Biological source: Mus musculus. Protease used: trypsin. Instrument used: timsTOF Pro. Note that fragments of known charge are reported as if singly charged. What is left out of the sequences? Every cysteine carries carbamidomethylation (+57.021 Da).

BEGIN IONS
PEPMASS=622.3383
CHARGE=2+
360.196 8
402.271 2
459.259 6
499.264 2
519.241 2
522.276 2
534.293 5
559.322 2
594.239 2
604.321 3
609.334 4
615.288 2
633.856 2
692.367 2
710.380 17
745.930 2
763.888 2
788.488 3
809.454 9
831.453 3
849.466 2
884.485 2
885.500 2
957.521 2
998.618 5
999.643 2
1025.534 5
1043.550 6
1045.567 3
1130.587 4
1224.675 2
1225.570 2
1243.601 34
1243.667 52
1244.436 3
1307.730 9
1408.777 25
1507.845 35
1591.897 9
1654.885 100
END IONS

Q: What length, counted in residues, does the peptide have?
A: 10 residues long.

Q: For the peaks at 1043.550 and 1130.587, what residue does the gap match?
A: The observed gap, 87.037, agrees with the residue mass of serine (S), 87.032.

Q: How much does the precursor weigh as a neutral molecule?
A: 1242.662 Da, which is the difference m/z − 1.00728 multiplied by 2.

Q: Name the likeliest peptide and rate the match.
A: LSSFVTK(+86.04)GYR
Estimated probability: 90%
Also possible: none

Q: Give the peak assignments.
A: y(8)++ at 522.276, b(5) at 534.293, y(4) at 609.334, y(5)-H2O at 692.367, y(5) at 710.380, y(6) at 809.454, b(7)-H2O at 831.453, b(7) at 849.466, y(8)-H2O at 1025.534, y(8) at 1043.550, y(9) at 1130.587, precursor at 1243.667

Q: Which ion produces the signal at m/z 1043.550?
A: Identity of m/z 1043.550: y(8) - the last 8 residues (SFVTKGYR), charge 1+.

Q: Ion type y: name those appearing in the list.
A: y4, y5, y6, y8 and y9.